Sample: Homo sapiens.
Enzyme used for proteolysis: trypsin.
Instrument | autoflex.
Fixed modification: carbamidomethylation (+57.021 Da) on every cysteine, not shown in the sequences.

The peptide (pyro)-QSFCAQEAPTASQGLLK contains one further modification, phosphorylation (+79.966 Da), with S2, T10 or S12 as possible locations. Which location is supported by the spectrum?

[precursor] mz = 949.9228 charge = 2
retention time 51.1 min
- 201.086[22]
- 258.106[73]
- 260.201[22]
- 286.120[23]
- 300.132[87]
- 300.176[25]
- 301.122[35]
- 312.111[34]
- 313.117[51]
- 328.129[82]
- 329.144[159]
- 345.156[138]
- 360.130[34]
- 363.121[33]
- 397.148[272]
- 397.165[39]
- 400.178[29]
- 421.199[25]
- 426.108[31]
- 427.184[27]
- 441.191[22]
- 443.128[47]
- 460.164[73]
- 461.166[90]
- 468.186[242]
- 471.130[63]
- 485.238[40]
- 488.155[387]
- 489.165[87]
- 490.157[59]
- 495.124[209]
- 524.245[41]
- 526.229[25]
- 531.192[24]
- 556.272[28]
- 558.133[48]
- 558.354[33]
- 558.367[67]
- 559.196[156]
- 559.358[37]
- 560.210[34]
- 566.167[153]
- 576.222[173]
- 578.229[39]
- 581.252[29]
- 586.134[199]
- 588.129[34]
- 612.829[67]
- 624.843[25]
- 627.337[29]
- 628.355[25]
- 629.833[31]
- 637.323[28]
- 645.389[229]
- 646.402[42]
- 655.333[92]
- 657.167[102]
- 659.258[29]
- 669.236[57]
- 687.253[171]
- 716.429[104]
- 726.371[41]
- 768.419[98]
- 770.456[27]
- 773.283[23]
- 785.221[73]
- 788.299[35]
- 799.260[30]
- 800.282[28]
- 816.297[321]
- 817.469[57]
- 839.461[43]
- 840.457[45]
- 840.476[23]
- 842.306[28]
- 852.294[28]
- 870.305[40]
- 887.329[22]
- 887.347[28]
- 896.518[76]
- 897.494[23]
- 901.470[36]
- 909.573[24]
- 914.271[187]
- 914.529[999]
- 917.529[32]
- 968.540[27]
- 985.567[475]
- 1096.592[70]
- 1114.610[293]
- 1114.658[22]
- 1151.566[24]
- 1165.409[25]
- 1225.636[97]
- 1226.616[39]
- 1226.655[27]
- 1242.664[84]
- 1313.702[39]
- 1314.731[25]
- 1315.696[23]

S2 carries the modification: (pyro)-QS(ph)FCAQEAPTASQGLLK. Localization to S2 is in line with y9 at 914.529, y10 at 985.567 and y11 at 1114.610; localization to T10 is not. Evidence: y9 at 914.529, y10 at 985.567 and y11 at 1114.610. Fits S2. Does not fit S12.

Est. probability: 99%
Fragment assignments:
201.086 EA internal
258.106 QE internal
260.201 y2
328.129 b3-H3PO4
329.144 AQE internal
360.130 CAQ internal
400.178 AQEA internal
426.108 b3
488.155 b4-H3PO4
558.367 y5
559.196 b5-H3PO4
586.134 b4
612.829 y12-H2O 2+
628.355 y6-NH3
645.389 y6
657.167 b5
687.253 b6-H3PO4
716.429 y7
785.221 b6
816.297 b7-H3PO4
817.469 y8
887.329 b8-H3PO4
896.518 y9-H2O
897.494 y9-NH3
914.271 b7
914.529 y9
968.540 y10-NH3
985.567 y10
1096.592 y11-H2O
1114.610 y11
1165.409 b10-H2O
1225.636 y12-NH3
1242.664 y12
1313.702 y13